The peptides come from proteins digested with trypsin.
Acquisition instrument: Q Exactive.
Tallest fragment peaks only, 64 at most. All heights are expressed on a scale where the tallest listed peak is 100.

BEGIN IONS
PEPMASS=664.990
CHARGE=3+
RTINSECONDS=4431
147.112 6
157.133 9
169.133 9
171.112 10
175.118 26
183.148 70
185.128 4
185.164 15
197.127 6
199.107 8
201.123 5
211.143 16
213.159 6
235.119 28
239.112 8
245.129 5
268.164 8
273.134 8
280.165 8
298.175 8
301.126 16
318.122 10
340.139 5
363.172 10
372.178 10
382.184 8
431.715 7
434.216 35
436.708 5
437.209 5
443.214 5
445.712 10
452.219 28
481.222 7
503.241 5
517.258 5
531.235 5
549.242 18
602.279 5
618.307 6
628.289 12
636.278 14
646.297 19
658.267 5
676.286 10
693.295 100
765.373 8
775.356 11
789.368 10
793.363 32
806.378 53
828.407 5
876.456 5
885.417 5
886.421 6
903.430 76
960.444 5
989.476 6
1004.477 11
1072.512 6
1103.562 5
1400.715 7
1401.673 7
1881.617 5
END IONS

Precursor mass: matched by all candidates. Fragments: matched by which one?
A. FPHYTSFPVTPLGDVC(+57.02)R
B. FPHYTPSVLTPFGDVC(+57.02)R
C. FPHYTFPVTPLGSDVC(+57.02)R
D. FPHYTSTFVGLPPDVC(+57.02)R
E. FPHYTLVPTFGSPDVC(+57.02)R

C

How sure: very strong, 99%
Matched peaks:
- int PV-CO, 169.133
- int LG, 171.112
- y1+, 175.118
- int PL-CO, 183.148
- int PV, 197.127
- int TP, 199.107
- int VT, 201.123
- int PL, 211.143
- int PH, 235.119
- b2+, 245.129
- int PLG, 268.164
- int HY-CO, 273.134
- int PVT-H2O, 280.165
- int PVT, 298.175
- int HY, 301.126
- y2-NH3+, 318.122
- b3+, 382.184
- y3+, 434.216
- b7-H2O++, 436.708
- y8-H2O++, 443.214
- b7++, 445.712
- y8++, 452.219
- y4-H2O+, 531.235
- y4+, 549.242
- b5-H2O+, 628.289
- y5+, 636.278
- b5+, 646.297
- y6+, 693.295
- a6+, 765.373
- b6-H2O+, 775.356
- b6+, 793.363
- y7+, 806.378
- y8-H2O+, 885.417
- y8-H2O+ isotope, 886.421
- y8+, 903.430
- b8+, 989.476
- y9+, 1004.477
- b9-H2O+, 1072.512